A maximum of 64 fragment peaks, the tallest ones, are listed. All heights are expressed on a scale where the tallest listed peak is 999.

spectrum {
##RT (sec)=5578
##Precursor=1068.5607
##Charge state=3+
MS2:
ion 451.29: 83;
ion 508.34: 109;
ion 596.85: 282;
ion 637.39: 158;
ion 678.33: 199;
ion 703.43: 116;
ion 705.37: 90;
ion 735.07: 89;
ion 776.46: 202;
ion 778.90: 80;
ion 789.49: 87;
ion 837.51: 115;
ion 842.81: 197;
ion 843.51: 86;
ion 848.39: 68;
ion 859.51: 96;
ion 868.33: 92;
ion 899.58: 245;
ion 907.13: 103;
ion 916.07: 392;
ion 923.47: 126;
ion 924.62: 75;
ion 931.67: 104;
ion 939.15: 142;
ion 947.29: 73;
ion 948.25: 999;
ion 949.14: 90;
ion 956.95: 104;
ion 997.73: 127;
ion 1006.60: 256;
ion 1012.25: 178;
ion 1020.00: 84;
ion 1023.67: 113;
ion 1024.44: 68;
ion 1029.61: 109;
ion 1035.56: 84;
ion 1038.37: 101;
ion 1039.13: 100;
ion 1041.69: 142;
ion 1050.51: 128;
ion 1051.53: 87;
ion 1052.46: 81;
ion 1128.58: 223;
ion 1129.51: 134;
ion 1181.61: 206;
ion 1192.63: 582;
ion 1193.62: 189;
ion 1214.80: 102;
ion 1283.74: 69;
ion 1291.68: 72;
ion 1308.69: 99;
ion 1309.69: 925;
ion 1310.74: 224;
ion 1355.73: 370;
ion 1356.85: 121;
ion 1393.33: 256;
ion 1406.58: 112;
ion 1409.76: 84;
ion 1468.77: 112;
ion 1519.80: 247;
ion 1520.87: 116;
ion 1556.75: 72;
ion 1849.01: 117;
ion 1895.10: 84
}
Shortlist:
* [TMTpro]-GFGPIFEEQPIN[Deamidated]TIYPEESLEGK[TMTpro] (confidence 90%)
Mods: a TMTpro tag on the N-terminus, deamidation on N12 and a TMTpro tag on K23
Molecular formula: C135[13C]14H225N27[15N]4O46
Calculated mass: 3202.6571 Da
Precursor error: +1.0 ppm
Share of listed intensity explained: 72%
Bonds covered: 13 of 22
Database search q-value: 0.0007
Species: Homo sapiens
Measured neutral mass: 3202.660 Da
Marked peaks: 451.29 [y1], 508.34 [y2], 637.39 [y3], 837.51 [y5], 1192.63 [y8], 596.85 [y8++], 1355.73 [y9], 678.33 [y9++], 1468.77 [y10], 735.07 [y10++], 842.81 [y12++], 899.58 [y13++], 1895.10 [y14], 948.25 [y14++], 1012.25 [y15++], 1214.80 [y18++], 776.46 [b5], 923.47 [b6], 1181.61 [b8], 1309.69 [b9], 1406.58 [b10], 1519.80 [b11], 868.33 [b13++], 1849.01 [b14], 1006.60 [b15++], 939.15 [y14-H2O++], 1291.68 [b9-H2O], 859.51 [b13-H2O++], 916.07 [b14-H2O++], 997.73 [b15-H2O++], 924.62 [b6 M+1], 1193.62 [y8 M+1], 1310.74 [b9 M+1], 1356.85 [y9 M+1], 1520.87 [b11 M+1]

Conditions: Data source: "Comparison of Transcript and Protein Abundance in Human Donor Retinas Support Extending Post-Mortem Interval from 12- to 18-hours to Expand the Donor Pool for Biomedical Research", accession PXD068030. The biological source of the sample is Homo sapiens. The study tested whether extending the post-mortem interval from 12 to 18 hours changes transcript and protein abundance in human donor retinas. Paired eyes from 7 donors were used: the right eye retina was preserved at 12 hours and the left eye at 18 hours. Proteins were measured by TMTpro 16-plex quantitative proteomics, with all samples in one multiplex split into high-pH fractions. Conditions of this sample: material: retina (macular punch inferior to fovea); mixed in multiplex: post-mortem interval 12 h and 18 h, 7 donors; fraction: high pH fraction 23% acetonitrile. Enzyme: trypsin. These are CID spectra acquired on Orbitrap Eclipse. MS2 resolution: low (0.5 m/z tolerance).